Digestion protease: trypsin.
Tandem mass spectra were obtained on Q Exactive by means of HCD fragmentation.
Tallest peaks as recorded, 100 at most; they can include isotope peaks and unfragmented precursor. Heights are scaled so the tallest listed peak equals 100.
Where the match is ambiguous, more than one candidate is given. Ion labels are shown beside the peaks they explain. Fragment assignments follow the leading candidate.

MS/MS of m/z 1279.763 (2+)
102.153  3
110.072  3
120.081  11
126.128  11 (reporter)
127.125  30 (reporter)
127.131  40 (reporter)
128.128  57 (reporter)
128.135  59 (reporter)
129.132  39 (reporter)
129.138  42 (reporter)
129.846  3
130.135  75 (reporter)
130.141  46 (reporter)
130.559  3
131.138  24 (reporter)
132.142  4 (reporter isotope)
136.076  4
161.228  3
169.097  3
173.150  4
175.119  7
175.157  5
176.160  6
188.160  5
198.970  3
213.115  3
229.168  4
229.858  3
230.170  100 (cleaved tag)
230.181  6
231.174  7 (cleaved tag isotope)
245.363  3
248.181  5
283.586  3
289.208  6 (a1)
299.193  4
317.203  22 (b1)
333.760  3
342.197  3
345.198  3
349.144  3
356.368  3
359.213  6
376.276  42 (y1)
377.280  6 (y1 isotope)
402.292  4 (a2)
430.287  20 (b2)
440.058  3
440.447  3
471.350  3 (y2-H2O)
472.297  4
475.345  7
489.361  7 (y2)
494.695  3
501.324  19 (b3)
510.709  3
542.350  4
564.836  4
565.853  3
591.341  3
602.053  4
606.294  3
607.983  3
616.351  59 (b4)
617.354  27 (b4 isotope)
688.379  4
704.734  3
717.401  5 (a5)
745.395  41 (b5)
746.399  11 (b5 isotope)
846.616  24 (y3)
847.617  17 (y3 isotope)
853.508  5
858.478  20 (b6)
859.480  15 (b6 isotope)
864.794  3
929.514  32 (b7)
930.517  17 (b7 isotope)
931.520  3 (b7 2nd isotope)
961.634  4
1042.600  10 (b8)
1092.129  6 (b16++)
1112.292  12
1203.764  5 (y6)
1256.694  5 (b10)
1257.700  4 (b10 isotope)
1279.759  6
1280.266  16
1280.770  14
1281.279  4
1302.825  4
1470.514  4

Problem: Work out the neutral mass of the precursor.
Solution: Using (m/z − 1.00728) × 2, the mass is 2557.511 Da.

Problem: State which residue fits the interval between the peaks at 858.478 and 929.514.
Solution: That is a gap of 71.036, so it matches alanine (A) (residue mass 71.037).

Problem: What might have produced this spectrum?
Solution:
1. (tmt)-SLADELALVDVLEDK(tmt)LK(tmt): 99%

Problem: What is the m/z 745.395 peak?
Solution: The identity of the m/z 745.395 peak is b5: the first 5 residues (SLADE), charge 1+.

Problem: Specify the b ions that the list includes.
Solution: b1, b2, b3, b4, b5, b6, b7, b8, b10 and b16.

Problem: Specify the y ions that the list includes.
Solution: y1, y2, y3 and y6.